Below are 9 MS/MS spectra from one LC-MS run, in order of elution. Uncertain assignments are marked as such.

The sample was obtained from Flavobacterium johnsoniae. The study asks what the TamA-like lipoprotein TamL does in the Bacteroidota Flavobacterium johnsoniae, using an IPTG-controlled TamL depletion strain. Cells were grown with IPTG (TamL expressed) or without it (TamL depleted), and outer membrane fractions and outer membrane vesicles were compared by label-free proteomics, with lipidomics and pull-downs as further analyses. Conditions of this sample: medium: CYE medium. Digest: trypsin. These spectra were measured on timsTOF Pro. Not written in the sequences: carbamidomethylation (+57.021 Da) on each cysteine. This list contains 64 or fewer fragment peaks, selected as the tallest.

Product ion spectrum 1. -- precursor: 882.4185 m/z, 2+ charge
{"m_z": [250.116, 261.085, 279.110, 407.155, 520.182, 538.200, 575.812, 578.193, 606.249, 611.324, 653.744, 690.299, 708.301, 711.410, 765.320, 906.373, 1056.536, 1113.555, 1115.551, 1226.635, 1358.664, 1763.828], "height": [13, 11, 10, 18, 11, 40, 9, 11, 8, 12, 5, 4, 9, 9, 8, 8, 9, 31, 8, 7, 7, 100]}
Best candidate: NYEMIGESESINHIK
Estimated confidence: probable
Theoretical neutral mass: 1762.8196 Da
Measured neutral mass: 1762.822 Da
Explained peaks: 1763.828 (precursor), 538.200 (b4), 1113.555 (y10), 407.155 (b3), 250.116 (a2), 261.085 (b2-NH3), 520.182 (b4-H2O), 708.301 (b6), 711.410 (y6), 1056.536 (y9), 906.373 (b8-H2O), 1226.635 (y11), 690.299 (b6-H2O)

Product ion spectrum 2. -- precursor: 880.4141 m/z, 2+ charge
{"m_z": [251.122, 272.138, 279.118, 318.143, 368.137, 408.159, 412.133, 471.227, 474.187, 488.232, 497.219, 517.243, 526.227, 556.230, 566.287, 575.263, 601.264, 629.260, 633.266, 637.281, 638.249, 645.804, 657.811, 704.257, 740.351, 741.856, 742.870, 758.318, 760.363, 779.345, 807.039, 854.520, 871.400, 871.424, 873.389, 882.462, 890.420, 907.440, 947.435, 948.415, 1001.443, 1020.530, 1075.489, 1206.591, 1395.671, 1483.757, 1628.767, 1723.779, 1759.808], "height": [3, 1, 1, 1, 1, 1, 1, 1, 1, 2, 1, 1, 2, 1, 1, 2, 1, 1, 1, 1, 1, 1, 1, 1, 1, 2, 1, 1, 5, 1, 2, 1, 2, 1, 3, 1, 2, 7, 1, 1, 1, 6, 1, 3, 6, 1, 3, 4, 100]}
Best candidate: MFSSTGELFGNGDRNK
Estimated confidence: probable
Theoretical neutral mass: 1758.7995 Da
Measured neutral mass: 1758.814 Da
Explained peaks: 1759.808 (precursor), 907.440 (y8), 1020.530 (y9), 760.363 (y7), 1206.591 (y11), 1628.767 (y15), 251.122 (a2), 871.400 (precursor-H2O 2+), 890.420 (y8-NH3), 645.804 (y12-NH3 2+), 279.118 (b2), 566.287 (y10-H2O 2+)

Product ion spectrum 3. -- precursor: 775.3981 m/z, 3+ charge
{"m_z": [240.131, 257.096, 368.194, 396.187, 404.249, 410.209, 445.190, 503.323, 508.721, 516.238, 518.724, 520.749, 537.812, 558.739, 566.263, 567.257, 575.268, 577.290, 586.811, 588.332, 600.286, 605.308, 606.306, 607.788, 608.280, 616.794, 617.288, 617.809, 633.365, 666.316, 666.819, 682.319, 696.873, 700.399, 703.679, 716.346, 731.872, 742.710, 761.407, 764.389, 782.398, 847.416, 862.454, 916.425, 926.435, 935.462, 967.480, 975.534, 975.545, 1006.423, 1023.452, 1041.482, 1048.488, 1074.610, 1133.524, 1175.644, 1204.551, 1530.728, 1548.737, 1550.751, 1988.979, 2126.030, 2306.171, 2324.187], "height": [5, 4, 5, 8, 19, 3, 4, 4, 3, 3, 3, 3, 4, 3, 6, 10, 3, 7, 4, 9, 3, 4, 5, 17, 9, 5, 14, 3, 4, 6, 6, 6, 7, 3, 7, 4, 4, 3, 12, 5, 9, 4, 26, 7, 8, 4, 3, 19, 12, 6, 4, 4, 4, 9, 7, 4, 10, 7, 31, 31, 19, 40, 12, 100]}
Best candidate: VVHGGSYFSNTTVITEEVKEK
Estimated confidence: secure
Theoretical neutral mass: 2323.1696 Da
Measured neutral mass: 2323.172 Da
Explained peaks: 2324.187 (precursor), 2126.030 (y19), 862.454 (y7), 404.249 (y3), 975.534 (y8), 1988.979 (y18), 617.288 (b12-NH3 2+), 761.407 (y6), 1074.610 (y9), 588.332 (y10 2+), 782.398 (b15 2+), 916.425 (b9-H2O), 666.819 (b13-NH3 2+), 566.263 (b11-H2O 2+), 682.319 (b7-H2O), 666.316 (b13-H2O 2+), 616.794 (b12-H2O 2+), 503.323 (y4), 1048.488 (b10), 847.416 (b8), 731.872 (b14 2+), 537.812 (y9 2+), 1175.644 (y10), 516.238 (b10-NH3 2+), 575.268 (b11 2+)

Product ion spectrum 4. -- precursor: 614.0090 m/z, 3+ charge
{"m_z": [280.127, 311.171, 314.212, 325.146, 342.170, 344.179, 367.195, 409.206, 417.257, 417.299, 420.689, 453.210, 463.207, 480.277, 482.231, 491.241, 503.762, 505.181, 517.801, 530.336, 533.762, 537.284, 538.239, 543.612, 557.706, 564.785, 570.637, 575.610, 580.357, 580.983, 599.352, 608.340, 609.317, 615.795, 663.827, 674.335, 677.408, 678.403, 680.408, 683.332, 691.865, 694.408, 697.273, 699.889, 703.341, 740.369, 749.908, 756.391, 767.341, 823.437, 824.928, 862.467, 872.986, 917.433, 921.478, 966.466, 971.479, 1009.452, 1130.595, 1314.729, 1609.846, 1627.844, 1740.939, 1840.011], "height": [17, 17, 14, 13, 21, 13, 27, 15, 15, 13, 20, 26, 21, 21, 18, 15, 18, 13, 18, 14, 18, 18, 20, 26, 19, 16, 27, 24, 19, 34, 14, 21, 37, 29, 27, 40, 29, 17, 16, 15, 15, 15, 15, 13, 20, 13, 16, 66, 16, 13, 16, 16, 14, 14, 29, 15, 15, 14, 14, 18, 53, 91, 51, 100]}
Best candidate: VIETHLNNELFNLKR
Estimated confidence: probable
Theoretical neutral mass: 1839.0003 Da
Measured neutral mass: 1839.005 Da
Explained peaks: 1840.011 (precursor), 1627.844 (y13), 1609.846 (y13-H2O), 1740.939 (y14), 580.983 (y14 3+), 677.408 (y5), 921.478 (b8), 824.928 (b14-NH3 2+), 862.467 (y14-NH3 2+), 749.908 (y12 2+), 530.336 (y4), 1130.595 (y9-NH3), 344.179 (internal-IET)

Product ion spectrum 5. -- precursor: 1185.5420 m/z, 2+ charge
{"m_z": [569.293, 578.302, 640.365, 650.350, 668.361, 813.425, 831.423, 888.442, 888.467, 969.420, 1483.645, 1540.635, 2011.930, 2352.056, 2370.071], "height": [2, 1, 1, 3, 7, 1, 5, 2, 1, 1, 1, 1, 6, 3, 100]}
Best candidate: ETGAPIVYGPNAACEFDCISAK
Estimated confidence: probable
Theoretical neutral mass: 2369.0668 Da
Measured neutral mass: 2369.069 Da
Explained peaks: 2370.071 (precursor), 668.361 (b7), 2011.930 (y18), 831.423 (b8), 650.350 (b7-H2O), 569.293 (b6), 888.442 (b9), 640.365 (a7), 813.425 (b8-H2O), 578.302 (y5), 969.420 (y8)

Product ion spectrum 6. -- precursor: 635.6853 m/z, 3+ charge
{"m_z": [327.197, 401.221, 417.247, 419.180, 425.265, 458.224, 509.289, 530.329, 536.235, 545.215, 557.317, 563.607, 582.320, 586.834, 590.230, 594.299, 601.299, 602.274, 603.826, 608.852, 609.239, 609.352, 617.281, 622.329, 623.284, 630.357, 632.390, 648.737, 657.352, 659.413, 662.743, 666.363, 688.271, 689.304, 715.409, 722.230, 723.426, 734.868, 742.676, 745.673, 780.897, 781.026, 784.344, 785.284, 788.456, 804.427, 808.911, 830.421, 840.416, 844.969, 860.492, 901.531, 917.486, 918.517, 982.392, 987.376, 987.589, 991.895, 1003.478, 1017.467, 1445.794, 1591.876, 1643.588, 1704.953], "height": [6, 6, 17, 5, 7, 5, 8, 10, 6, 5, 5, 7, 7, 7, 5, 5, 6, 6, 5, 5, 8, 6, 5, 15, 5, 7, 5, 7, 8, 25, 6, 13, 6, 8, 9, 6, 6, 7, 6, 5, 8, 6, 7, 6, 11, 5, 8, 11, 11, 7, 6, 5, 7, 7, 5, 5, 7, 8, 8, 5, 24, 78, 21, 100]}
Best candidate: AELFLDTQKESIILER
Estimated confidence: secure
Theoretical neutral mass: 1904.0255 Da
Measured neutral mass: 1904.034 Da
Explained peaks: 1704.953 (y14), 1591.876 (y13), 417.247 (y3), 666.363 (y11 2+), 530.329 (y4), 657.352 (y11-H2O 2+), 987.589 (y8), 609.352 (y10 2+ isotope), 608.852 (y10 2+), 458.224 (internal-LDTQ)

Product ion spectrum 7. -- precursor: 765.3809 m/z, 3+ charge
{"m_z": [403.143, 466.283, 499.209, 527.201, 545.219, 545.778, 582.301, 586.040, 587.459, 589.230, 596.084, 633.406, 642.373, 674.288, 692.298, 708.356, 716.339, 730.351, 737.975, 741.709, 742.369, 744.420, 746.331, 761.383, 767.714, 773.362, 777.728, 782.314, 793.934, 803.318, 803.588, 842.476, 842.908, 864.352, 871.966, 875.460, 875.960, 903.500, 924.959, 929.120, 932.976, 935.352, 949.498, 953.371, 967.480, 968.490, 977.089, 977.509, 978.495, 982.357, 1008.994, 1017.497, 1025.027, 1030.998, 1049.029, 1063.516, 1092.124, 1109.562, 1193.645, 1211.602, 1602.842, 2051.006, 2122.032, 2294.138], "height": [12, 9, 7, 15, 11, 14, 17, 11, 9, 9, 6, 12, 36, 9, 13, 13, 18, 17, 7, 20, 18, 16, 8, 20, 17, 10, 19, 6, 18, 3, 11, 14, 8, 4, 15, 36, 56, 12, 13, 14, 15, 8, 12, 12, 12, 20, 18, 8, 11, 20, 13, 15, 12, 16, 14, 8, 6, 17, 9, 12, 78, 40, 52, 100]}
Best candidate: ATADADFDGNFTINAKPGDILK
Estimated confidence: probable
Theoretical neutral mass: 2293.1226 Da
Measured neutral mass: 2293.121 Da
Explained peaks: 2294.138 (precursor), 1602.842 (y15), 875.960 (y16 2+ isotope), 2122.032 (y20), 2051.006 (y19), 642.373 (y6), 875.460 (y16 2+), 968.490 (y18 2+), 744.420 (y14 2+), 932.976 (y17 2+), 1017.497 (y19-NH3 2+), 527.201 (b6-H2O), 692.298 (b7), 545.219 (b6)

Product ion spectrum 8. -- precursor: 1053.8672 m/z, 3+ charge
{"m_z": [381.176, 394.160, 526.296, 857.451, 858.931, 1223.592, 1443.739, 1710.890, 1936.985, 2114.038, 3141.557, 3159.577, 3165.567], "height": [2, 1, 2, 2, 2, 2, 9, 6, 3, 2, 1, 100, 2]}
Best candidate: TYEAIVKGETMPEPGLPESFNVLMHELK
Estimated confidence: uncertain
Measured neutral mass: 3158.580 Da
Explained peaks: 3159.577 (precursor), 1443.739 (y12), 1710.890 (y15), 1936.985 (y17), 526.296 (y4), 858.931 (b16 2+), 1223.592 (b11), 394.160 (b3)

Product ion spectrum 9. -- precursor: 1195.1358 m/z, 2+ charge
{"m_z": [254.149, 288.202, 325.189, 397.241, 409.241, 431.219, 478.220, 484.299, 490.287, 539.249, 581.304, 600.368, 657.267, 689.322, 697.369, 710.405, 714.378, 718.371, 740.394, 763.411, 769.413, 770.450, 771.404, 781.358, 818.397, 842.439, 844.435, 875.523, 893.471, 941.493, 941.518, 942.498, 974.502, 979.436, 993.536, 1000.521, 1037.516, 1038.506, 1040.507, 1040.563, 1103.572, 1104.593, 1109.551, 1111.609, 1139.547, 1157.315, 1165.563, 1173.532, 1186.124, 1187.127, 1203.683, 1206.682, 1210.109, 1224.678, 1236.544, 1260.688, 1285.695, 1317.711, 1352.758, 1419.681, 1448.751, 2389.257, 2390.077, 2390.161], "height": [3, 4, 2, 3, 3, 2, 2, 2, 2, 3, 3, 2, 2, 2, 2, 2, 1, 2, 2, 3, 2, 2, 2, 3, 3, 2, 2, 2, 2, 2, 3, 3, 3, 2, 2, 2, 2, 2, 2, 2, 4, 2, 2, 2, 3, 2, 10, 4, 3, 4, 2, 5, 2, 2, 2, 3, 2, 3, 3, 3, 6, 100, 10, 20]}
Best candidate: LASAVSNAGGLGLIGAGSMYPDVLR
Estimated confidence: probable
Theoretical neutral mass: 2388.2471 Da
Measured neutral mass: 2388.257 Da
Explained peaks: 2389.257 (precursor), 1165.563 (y11), 1448.751 (y14), 1206.682 (b14-H2O), 288.202 (y2), 1352.758 (b16), 1186.124 (precursor-H2O 2+), 254.149 (b3-H2O), 974.502 (y20 2+), 325.189 (b4-H2O), 1224.678 (b14), 893.471 (y7), 1111.609 (b13), 941.493 (b11), 1037.516 (y9), 771.404 (b9), 714.378 (b8)